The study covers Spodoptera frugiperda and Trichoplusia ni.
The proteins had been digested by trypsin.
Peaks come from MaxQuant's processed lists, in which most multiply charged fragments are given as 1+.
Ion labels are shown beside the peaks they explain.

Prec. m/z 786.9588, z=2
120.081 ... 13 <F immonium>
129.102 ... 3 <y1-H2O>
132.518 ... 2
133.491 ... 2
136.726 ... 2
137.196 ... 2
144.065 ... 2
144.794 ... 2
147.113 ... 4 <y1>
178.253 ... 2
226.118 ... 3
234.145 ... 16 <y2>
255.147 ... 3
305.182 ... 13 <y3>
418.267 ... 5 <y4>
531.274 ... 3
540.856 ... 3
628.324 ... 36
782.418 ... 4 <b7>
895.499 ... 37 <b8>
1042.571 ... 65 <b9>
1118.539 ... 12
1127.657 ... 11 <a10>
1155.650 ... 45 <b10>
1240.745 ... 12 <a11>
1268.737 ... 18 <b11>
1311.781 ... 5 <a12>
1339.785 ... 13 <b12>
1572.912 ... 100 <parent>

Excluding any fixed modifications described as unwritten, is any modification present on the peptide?
None.

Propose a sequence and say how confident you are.
RLNPETALFIIASK, probability 0.99

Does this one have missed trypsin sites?
1: after R1.

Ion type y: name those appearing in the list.
y1, y2, y3 and y4.